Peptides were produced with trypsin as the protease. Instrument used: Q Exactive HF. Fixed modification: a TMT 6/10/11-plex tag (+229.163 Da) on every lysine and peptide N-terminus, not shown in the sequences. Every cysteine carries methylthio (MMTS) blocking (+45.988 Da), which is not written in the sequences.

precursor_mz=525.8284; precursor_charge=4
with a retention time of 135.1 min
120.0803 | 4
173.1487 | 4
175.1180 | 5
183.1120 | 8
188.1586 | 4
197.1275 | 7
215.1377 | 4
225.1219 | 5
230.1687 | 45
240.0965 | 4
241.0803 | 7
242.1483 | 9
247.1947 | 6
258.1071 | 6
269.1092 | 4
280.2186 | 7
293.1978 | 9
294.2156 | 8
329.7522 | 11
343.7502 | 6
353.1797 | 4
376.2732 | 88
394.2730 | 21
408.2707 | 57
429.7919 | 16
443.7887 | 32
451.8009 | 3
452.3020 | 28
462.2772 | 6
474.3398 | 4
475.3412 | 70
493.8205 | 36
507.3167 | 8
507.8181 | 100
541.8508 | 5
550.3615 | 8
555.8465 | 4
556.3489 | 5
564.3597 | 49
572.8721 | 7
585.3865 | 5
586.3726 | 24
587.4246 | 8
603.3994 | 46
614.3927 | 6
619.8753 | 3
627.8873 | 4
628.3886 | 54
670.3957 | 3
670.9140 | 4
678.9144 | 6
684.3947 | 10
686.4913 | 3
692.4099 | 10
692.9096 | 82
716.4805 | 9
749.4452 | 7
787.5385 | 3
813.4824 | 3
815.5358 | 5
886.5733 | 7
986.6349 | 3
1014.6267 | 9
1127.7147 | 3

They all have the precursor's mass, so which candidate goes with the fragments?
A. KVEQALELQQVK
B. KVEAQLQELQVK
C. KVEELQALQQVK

Choice B, KVEAQLQELQVK. How many b and y ions does each candidate match? 15 for A, 20 for B and 11 for C.

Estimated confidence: near certain
Labelled peaks:
507.82 → b5 2+
376.27 → y1
692.91 → b8 2+
475.34 → y2
408.27 → b3 2+
628.39 → b7 2+
564.36 → b6 2+
603.40 → y3
230.17 → intact tag
443.79 → b4 2+
586.37 → y3-NH3
684.39 → b8-NH3 2+
242.15 → int QL
1014.63 → b5
716.48 → y4
294.22 → b1 2+
587.42 → b1
886.57 → b4
749.45 → b9 2+
258.11 → int QE
343.75 → b2 2+
585.39 → y3-H2O
815.54 → b3
556.35 → b6-NH3 2+ iso1
240.10 → int QE-H2O
555.85 → b6-NH3 2+
619.88 → b7-NH3 2+
986.63 → a5
787.54 → a3
686.49 → b2
1127.71 → b6
813.48 → b10 2+